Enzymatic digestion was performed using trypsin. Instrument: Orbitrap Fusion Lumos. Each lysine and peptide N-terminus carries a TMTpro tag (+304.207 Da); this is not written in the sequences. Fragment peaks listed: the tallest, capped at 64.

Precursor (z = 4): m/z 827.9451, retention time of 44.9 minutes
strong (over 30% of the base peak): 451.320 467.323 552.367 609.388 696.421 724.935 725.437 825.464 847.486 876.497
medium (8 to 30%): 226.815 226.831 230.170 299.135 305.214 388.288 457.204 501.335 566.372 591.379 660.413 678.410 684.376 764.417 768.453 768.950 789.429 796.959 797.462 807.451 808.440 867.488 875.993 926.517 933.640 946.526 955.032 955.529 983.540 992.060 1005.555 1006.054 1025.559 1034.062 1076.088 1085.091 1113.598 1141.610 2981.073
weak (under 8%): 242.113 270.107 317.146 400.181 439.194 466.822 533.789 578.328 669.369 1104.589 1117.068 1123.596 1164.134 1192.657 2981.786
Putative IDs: {"PVKPTSTESGTGTGTGTGTGTESGTK": "secure, 99%"}
Molecular formula: C120[13C]21H237N31[15N]6O52 | Calculated monoisotopic mass: 3307.7565 Da | Mass error: -1.6 ppm | Backbone bonds with an ion: 20 of 25 | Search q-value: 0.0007 | From protein: Uncharacterized protein (Bd2212, Q6ML11) | Protein's organism: Bdellovibrio bacteriovorus | Neutral mass: 3307.751 Da
Assigned peaks:
mz,ion
305.214,tag ion
317.146,int. GTGT
451.320,y1
467.323,b3^2+
501.335,b2
533.789,y8-H2O^2+
552.367,y2
566.372,b5^2+
591.379,y3-H2O
609.388,y3
660.413,b7^2+
678.410,y4-H2O
696.421,y4
724.935,b8^2+
725.437,b8^2+ isotope
768.453,b9^2+
768.950,b9^2+ isotope
796.959,b10^2+
797.462,b10^2+ isotope
807.451,y5-H2O
808.440,y5-NH3
825.464,y5
847.486,b11^2+
867.488,b12-NH3^2+
875.993,b12^2+
876.497,b12^2+ isotope
926.517,y6
933.640,b3
955.032,b14^2+
955.529,b14^2+ isotope
983.540,y7
1005.555,b15^2+
1006.054,b15^2+ isotope
1025.559,b16-NH3^2+
1034.062,b16^2+
1104.589,b18-NH3^2+
1123.596,y9-H2O
1141.610,y9